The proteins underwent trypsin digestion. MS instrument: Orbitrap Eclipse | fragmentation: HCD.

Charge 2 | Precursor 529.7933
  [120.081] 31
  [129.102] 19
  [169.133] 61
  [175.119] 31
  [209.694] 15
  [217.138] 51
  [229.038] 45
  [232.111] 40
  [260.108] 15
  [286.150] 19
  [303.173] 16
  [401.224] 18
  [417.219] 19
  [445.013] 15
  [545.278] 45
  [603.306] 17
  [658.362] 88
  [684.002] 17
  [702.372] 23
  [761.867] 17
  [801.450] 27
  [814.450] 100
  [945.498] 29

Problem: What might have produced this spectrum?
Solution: LMRLQNQR, probability 90%

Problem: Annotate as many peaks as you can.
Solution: 814.450: y6, 658.362: y5, 217.138: a2, 545.278: y4, 175.119: y1, 945.498: y7, 286.150: y2-NH3, 417.219: y3, 303.173: y2

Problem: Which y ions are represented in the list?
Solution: y1, y2, y3, y4, y5, y6 and y7.